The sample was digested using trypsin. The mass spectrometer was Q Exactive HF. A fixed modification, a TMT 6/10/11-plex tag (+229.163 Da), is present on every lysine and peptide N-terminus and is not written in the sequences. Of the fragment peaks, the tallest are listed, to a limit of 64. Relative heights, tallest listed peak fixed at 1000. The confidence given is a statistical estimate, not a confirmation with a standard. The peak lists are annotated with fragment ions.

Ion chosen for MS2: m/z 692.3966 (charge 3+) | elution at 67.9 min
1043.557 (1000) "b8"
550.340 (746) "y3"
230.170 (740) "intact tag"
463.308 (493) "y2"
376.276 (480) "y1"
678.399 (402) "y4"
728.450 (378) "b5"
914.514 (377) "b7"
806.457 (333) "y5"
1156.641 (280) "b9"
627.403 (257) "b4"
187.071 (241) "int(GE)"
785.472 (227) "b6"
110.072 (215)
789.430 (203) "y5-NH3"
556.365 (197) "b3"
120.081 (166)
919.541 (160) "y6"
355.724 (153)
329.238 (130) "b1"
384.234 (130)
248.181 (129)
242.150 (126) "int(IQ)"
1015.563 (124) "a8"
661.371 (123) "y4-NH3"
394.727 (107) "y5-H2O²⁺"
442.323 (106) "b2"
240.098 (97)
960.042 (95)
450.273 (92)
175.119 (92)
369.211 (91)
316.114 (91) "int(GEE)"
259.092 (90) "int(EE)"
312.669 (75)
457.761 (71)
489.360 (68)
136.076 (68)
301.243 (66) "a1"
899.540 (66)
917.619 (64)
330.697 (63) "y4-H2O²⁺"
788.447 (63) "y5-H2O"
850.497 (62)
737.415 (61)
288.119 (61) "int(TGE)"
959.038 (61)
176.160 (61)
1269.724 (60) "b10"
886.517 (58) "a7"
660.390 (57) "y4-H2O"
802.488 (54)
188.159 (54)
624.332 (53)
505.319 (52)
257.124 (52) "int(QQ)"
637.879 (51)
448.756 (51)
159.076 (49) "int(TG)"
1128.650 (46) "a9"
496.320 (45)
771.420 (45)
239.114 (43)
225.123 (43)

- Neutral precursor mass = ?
  The calculation (m/z − 1.00728) × 3 returns 2074.168 Da.

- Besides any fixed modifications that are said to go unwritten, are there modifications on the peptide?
  No modification to report.

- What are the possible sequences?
  VLNATGEEIIQQSSK
Reliability: very strong
Runners-up: nothing close